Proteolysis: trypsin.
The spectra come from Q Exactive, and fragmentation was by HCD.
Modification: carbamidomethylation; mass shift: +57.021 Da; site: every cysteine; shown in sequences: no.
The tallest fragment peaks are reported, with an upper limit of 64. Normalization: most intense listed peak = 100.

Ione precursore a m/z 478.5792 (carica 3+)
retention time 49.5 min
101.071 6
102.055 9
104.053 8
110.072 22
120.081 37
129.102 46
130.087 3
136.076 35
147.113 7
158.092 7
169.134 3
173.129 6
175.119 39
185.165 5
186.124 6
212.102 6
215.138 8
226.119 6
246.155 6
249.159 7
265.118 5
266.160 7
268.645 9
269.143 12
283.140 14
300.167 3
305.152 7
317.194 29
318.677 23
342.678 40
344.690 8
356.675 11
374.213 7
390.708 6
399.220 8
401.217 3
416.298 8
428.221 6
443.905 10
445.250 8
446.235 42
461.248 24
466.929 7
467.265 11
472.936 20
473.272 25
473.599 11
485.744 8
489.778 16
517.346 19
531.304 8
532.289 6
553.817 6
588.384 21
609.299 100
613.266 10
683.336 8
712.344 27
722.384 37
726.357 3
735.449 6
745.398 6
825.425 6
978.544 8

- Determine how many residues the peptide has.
  It contains 12 residues.

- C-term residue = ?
  R (arginine).

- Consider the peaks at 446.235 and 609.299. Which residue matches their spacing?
  The spacing of 163.064 matches tyrosine (Y), whose residue mass is 163.063.

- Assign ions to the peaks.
  175.119: y1 +R
246.155: y2 +A
317.194: y3 +A
446.235: y4 +E
609.299: y5 +Y
305.152: y5 2+
722.384: y6 +I
266.160: b2 +HK
712.344: b6
356.675: b6 2+
825.425: b7 +I
158.092: y1-NH3
300.167: y3-NH3
428.221: y4-H2O
485.744: b8-H2O 2+
102.055: Imm-E
104.053: Imm-M
110.072: Imm-H
136.076: Imm-Y

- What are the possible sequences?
  HKSEMVIYEAAR (prob. 0.95)

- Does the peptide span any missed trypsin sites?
  1, after K2.

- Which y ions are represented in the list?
  y1, y2, y3, y4, y5 and y6.

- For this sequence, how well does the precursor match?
  Calc. m/z 478.5784, error +1.7 ppm.